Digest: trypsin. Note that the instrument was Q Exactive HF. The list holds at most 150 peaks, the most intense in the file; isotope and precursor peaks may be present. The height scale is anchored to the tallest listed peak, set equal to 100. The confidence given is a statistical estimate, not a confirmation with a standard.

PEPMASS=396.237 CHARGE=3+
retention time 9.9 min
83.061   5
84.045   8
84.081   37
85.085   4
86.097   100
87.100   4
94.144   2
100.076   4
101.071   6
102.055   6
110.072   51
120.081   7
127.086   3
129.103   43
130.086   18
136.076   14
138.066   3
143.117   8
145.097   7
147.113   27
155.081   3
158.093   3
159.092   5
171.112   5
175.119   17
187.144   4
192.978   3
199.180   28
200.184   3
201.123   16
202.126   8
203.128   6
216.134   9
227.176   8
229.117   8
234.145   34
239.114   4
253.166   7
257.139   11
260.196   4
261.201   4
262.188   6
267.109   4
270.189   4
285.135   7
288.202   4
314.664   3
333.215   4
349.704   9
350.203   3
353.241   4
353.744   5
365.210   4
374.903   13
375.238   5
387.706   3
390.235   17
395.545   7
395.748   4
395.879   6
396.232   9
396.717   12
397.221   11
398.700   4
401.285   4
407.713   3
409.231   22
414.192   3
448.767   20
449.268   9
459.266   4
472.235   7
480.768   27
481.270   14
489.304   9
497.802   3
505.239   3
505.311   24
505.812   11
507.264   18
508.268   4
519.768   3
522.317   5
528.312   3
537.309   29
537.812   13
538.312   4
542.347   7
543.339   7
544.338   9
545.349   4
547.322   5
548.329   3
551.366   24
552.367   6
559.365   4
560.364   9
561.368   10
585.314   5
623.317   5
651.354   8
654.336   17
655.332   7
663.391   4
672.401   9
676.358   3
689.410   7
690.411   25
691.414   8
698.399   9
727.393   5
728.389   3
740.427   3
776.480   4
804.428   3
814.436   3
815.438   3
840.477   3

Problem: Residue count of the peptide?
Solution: Residue count: 11.

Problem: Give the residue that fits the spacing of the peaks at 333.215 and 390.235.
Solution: Spacing 57.020 -> glycine (G), residue mass 57.021.

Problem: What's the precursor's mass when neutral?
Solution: M = (m/z − 1.00728) × 3 = 1185.689 Da.

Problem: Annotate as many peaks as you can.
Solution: [(84.081, "imm(K-NH3)"), (85.085, "imm(K-NH3) isotope"), (86.097, "imm(L/I)"), (87.100, "imm(L/I) isotope"), (129.103, "y1-H2O+"), (130.086, "y1-NH3+"), (147.113, "y1+"), (199.180, "a2+"), (200.184, "a2+ isotope"), (216.134, "y2-H2O+"), (227.176, "b2+"), (234.145, "y2+"), (333.215, "y3+"), (349.704, "b6++"), (350.203, "b6++ isotope"), (374.903, "prec-CH4SO+++"), (375.238, "prec-CH4SO+++ isotope"), (390.235, "y4+"), (448.767, "y9-CH4SO++"), (449.268, "y9-CH4SO++ isotope"), (472.235, "internal RPAM(ox)"), (480.768, "y9++"), (481.270, "y9++ isotope"), (489.304, "y5+"), (505.311, "y10-CH4SO++"), (505.812, "y10-CH4SO++ isotope"), (528.312, "y10-H2O++"), (537.309, "y10++"), (537.812, "y10++ isotope"), (538.312, "y10++ 2nd isotope"), (551.366, "b5+"), (552.367, "b5+ isotope"), (698.399, "b6+"), (740.427, "y8-CH4SO+"), (804.428, "y8+")]

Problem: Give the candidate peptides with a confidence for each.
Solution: {"LLRPAM(ox)VGVSK": "very strong"}

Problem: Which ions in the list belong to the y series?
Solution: y1, y2, y3, y4, y5, y8, y9 and y10.

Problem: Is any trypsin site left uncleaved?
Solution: It has none.

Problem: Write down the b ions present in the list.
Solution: b2, b5 and b6.